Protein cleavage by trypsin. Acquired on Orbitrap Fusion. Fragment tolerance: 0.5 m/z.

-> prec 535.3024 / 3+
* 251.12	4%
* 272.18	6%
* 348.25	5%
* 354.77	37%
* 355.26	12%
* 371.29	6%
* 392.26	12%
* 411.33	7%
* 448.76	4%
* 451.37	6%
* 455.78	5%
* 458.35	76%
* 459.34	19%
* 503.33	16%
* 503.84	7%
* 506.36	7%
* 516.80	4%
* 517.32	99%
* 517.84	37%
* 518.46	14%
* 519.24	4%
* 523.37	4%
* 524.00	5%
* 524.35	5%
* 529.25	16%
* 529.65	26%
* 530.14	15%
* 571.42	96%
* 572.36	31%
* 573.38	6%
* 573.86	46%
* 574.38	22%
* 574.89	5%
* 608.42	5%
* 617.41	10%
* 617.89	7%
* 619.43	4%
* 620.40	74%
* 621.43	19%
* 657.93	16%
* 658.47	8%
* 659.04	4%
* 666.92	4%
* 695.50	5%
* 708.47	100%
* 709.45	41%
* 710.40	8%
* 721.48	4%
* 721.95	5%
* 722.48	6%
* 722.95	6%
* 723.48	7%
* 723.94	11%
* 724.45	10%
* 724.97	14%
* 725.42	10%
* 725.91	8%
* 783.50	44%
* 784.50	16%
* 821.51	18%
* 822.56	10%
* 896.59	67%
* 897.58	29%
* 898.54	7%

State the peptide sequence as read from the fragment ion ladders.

The precursor appears at m/z 535.3024 with charge 3+; its neutral mass is 1602.885 Da.

y ladder (C-terminus first), start = water + proton (19.018):
y2 272.18: +253.16 = a gap that fits P + R (order open)
y3 371.29: +99.11 = V
y4 458.35: +87.06 = S
y5 571.42: +113.07 = L/I
y6 708.47: +137.05 = H
y7 821.51: +113.04 = L/I
From the final y ion to the whole peptide (MH+): 782.38 = a gap, left open

b ladder (N-terminus first), start = proton (1.007):
b1 392.26: +391.25 = S with the terminal +304.21
b2 506.36: +114.10 = N
b3 620.40: +114.04 = N
b4 783.50: +163.10 = Y
b5 896.59: +113.09 = L/I

Sequence with mass gaps: (tmtpro)-SNNYLHLSV<253.16>. Mass does not tell L from I, so L stands for either.

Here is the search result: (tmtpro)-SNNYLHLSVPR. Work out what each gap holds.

Gap 253.16 -> PR (253.154)
The peptide's calculated mass is 1602.880 Da.

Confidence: 0.99
Peak assignments: 272.18 -> y2, 371.29 -> y3, 458.35 -> y4, 571.42 -> y5, 708.47 -> y6, 354.77 -> y6 2+, 821.51 -> y7, 411.33 -> y7 2+, 392.26 -> b1, 506.36 -> b2, 620.40 -> b3, 783.50 -> b4, 896.59 -> b5, 448.76 -> b5 2+, 517.32 -> b6 2+, 573.86 -> b7 2+, 617.41 -> b8 2+, 666.92 -> b9 2+, 657.93 -> b9-H2O 2+, 529.65 -> prec-H2O 3+, 459.34 -> y4 M+1, 572.36 -> y5 M+1, 621.43 -> b3 M+1, 709.45 -> y6 M+1, 784.50 -> b4 M+1, 822.56 -> y7 M+1, 897.58 -> b5 M+1